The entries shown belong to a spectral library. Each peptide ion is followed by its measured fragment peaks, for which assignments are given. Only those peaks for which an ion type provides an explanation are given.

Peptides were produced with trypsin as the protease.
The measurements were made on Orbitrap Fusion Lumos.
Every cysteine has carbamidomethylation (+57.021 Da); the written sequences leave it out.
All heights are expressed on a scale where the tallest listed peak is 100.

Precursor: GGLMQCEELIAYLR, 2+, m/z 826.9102
mz[101.071] = 3 Imm-Q
mz[104.053] = 14 Imm-M
mz[136.076] = 3 Imm-Y
mz[175.118] = 17 y1
mz[200.139] = 6 a3
mz[228.134] = 40 b3
mz[259.093] = 3 internal EE
mz[260.105] = 12 internal MQ
mz[271.176] = 3 y2-17
mz[272.070] = 5 internal CE-18
mz[288.201] = 9 y2
mz[289.097] = 3 internal QC
mz[290.080] = 3 internal CE
mz[331.179] = 2 a4
mz[359.173] = 8 b4
mz[419.123] = 6 internal CEE
mz[451.267] = 18 y3
mz[505.277] = 3 y4-17
mz[522.301] = 44 y4
mz[532.205] = 3 internal CEEL
mz[635.383] = 21 y5
mz[748.469] = 24 y6
mz[877.511] = 28 y7
mz[1006.556] = 44 y8
mz[1166.584] = 100 y9
mz[1276.634] = 18 y10-18
mz[1277.618] = 30 y10-17
mz[1294.635] = 37 y10
mz[1425.676] = 8 y11
Match probability: 99%

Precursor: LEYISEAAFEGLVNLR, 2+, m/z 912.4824
mz[136.076] = 32 Imm-Y
mz[143.081] = 6 internal AA
mz[175.119] = 10 y1
mz[183.112] = 5 internal IS-18
mz[189.087] = 6 internal SE-28
mz[201.123] = 8 internal IS
mz[215.138] = 21 a2
mz[217.081] = 8 internal SE
mz[243.133] = 80 b2
mz[288.119] = 7 internal SEA
mz[300.154] = 23 internal EGL
mz[330.165] = 8 internal ISE
mz[402.245] = 8 y3
mz[406.197] = 34 b3
mz[501.314] = 6 y4
mz[671.419] = 41 y6
mz[800.463] = 17 y7
mz[947.531] = 47 y8
mz[1018.569] = 48 y9
mz[1089.604] = 58 y10
mz[1287.667] = 7 y12-18
mz[1305.675] = 100 y12
mz[1418.771] = 14 y13
Match probability: 99%

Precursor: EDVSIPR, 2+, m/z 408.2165
mz[102.055] = 6 a1
mz[112.086] = 1 Imm-R-17
mz[158.092] = 2 y1-17
mz[159.112] = 3 internal VS-28
mz[169.096] = 3 internal VS-18
mz[173.128] = 6 internal SI-28
mz[175.119] = 18 y1
mz[187.107] = 8 internal VS
mz[201.123] = 2 internal SI
mz[217.081] = 7 a2
mz[227.066] = 15 b2-18
mz[245.076] = 13 b2
mz[254.161] = 3 y2-18
mz[255.145] = 29 y2-17
mz[272.171] = 58 y2
mz[326.133] = 3 b3-18
mz[385.255] = 18 y3
mz[413.164] = 5 b4-18
mz[472.287] = 100 y4
mz[553.348] = 1 y5-18
mz[571.355] = 27 y5
mz[686.380] = 10 y6
Match probability: 99%